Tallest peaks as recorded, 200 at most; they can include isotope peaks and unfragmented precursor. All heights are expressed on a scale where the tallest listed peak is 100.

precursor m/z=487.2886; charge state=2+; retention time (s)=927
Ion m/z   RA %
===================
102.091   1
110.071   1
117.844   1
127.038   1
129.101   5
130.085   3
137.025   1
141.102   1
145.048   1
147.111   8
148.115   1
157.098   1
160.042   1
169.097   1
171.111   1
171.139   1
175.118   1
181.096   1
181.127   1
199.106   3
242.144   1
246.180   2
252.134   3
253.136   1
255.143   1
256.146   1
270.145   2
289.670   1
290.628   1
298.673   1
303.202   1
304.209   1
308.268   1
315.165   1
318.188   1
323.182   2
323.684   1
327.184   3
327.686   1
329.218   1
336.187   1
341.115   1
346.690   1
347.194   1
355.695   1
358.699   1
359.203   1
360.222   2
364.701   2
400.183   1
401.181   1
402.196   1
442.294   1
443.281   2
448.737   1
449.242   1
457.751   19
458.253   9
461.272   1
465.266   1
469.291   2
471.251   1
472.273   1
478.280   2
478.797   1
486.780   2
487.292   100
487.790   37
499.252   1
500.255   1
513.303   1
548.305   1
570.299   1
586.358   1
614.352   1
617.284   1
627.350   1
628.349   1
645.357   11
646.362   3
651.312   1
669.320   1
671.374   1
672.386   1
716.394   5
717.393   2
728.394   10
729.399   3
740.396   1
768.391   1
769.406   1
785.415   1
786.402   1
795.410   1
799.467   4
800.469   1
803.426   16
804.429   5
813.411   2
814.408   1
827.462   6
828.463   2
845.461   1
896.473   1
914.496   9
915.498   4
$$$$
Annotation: y(1)-H2O = 129.101, y(1)-NH3 = 130.085, internal AP-CO = 141.102, y(1) = 147.111, y(1) iso1 = 148.115, internal GV = 157.098, internal AP = 169.097, y(2) = 246.180, b(6)-H2O++ = 298.673, y(3) = 303.202, y(3) iso1 = 304.209, internal TGGV = 315.165, y(7)++ = 323.182, y(7)++ iso1 = 323.684, b(7)-H2O++ = 327.184, b(7)-H2O++ iso1 = 327.686, b(3) = 329.218, b(7)++ = 336.187, b(8)-H2O++ = 355.695, y(8)++ = 358.699, y(8)++ iso1 = 359.203, y(4) = 360.222, b(8)++ = 364.701, internal PSTGG = 400.183, y(5) = 461.272, prec-H2O++ = 478.280, internal PSTGGV = 499.252, internal PSTGGV iso1 = 500.255, b(5) = 513.303, y(6) = 548.305, a(6) = 586.358, b(6) = 614.352, y(7)-H2O = 627.350, y(7)-H2O iso1 = 628.349, y(7) = 645.357, y(7) iso1 = 646.362, b(7) = 671.374, y(8) = 716.394, y(8) iso1 = 717.393, b(8) = 728.394, b(8) iso1 = 729.399, y(9)-H2O = 785.415, y(9)-NH3 = 786.402, a(9) = 799.467, a(9) iso1 = 800.469, y(9) = 803.426, y(9) iso1 = 804.429, b(9) = 827.462, b(9) iso1 = 828.463
Proposed peptide: K(me3)SAPSTGGVK (prob. 90%)
Mods: trimethylation on K1; Molecular formula: C42H76N12O14; Theoretical neutral mass: 972.5604 Da; Mass error: +2.3 ppm; Bond coverage: 9 of 9; Species: Homo sapiens; Neutral mass: 972.563 Da

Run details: The biological material was derived from Homo sapiens. Experimental condition: strain: Caco2; material: cell lysate immunoprecipitate. Digest: trypsin. MS instrument: Q Exactive HF | fragmentation: HCD.